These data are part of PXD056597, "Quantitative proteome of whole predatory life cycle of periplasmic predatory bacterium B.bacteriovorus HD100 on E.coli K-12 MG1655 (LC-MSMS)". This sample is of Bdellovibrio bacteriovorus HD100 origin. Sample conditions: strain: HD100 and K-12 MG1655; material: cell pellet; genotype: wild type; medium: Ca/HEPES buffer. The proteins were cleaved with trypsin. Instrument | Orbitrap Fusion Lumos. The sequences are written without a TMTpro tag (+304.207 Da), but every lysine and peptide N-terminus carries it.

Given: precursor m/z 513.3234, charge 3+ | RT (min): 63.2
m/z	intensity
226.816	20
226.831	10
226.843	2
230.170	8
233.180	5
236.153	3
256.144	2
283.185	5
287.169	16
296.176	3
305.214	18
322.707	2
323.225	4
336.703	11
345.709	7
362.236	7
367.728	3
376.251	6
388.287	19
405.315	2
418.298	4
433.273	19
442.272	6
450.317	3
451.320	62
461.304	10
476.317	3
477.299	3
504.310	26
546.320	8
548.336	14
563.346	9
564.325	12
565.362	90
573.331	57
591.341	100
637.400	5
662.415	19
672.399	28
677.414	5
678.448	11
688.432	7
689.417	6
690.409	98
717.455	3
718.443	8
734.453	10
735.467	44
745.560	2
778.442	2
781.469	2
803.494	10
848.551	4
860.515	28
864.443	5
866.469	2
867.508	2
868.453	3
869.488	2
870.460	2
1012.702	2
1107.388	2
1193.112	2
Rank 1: GAASVIGLNK
Estimated probability: 0.99
Modified residues: only the fixed ones | Theoretical neutral mass: 1536.9485 Da | Error: -0.1 ppm | Taxon: Bdellovibrio bacteriovorus
Peak annotations: y1 at 451.320; y2 at 565.362; y2²⁺ at 283.185; y3 at 678.448; y4 at 735.467; y5 at 848.551; b1 at 362.236; b2 at 433.273; b3 at 504.310; b4 at 591.341; b5 at 690.409; b6 at 803.494; b7 at 860.515; y2-NH3 at 548.336; y4-H2O at 717.455; y4-NH3 at 718.443; b4-H2O at 573.331; b5-H2O at 672.399; a3 at 476.317; a4 at 563.346; a5 at 662.415; cleaved tag at 305.214